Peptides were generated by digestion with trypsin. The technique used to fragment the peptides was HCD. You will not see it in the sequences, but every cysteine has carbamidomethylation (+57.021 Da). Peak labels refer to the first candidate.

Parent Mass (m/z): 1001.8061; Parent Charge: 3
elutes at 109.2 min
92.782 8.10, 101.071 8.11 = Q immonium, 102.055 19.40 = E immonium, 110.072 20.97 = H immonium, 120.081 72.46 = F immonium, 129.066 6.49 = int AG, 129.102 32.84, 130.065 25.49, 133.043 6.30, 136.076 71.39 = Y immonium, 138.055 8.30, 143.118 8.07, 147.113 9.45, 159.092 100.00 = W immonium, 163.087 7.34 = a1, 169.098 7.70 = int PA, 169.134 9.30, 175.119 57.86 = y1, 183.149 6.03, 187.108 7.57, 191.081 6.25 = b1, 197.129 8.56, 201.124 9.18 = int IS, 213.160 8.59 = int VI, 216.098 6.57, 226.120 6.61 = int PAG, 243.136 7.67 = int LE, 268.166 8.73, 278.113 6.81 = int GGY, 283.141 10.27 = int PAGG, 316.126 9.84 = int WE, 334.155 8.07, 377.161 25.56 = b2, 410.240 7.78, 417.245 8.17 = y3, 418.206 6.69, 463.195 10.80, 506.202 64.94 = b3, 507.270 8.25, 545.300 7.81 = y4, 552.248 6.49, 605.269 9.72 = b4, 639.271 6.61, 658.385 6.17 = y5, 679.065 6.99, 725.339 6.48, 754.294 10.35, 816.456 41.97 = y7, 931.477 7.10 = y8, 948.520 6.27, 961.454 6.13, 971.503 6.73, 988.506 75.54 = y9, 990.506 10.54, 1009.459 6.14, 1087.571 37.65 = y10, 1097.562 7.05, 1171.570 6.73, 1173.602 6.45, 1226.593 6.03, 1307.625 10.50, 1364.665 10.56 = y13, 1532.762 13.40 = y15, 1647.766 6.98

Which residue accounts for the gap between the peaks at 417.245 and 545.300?
The interval measures 128.055 and matches glutamine (Q), residue mass 128.059.

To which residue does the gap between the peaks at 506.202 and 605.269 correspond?
A difference of 99.067 is observed; it matches valine (V), residue mass 99.068.

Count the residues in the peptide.
27 residues.

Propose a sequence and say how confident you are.
[Carbamyl]-FWEVISDEHGIDPAGGYVGDSALQLER - near certain, 99%